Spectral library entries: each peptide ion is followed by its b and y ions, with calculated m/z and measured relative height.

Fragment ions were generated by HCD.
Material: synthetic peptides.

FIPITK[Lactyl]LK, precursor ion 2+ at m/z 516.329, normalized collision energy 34
771.497:100 "y_6"
674.445:32 "y_5"
561.361:82 "y_4"
460.313:13 "y_3"
386.252:74 "y_6^2+"
261.160:11 "b_2"
260.197:7 "y_2"
147.113:10 "y_1"

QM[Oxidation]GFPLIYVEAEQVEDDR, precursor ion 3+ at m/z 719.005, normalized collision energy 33
1352.596:25 "y_11"
1194.586:16 "b_10"
1189.533:40 "y_10"
1090.465:81 "y_9"
1065.544:12 "b_9"
966.475:32 "b_8"
961.422:82 "y_8"
890.385:57 "y_7"
803.412:100 "b_7"
761.342:32 "y_6"
690.328:70 "b_6"
633.284:42 "y_5"
534.215:39 "y_4"
480.191:29 "b_4"
405.173:23 "y_3"
290.146:55 "y_2"
276.101:5 "b_2"
175.119:97 "y_1"

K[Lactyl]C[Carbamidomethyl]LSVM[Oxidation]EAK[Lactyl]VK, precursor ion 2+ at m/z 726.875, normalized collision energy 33
1092.597:100 "y_9"
979.513:96 "y_8"
892.481:33 "y_7"
793.412:57 "y_6"
646.377:30 "y_5"
517.334:44 "y_4"
446.297:48 "y_3"
246.181:30 "y_2"
147.113:81 "y_1"

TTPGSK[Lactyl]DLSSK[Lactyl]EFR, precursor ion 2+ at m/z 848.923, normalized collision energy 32
1494.743:6 "y_12"
1397.691:6 "y_11"
1375.659:1 "b_12"
1340.669:2 "y_10"
1253.637:5 "y_9"
1246.616:1 "b_11"
1053.521:15 "y_8"
938.494:9 "y_7"
825.410:15 "y_6"
798.399:3 "y_13^2+"
747.875:100 "y_12^2+"
738.378:4 "y_5"
699.349:1 "y_11^2+"
670.838:2 "y_10^2+"
651.346:2 "y_4"
644.325:1 "b_6"
527.264:1 "y_8^2+"
480.238:1 "b_9^2+"
451.230:3 "y_3"
444.209:1 "b_5"
357.177:1 "b_4"
322.187:7 "y_2"
203.103:6 "b_2"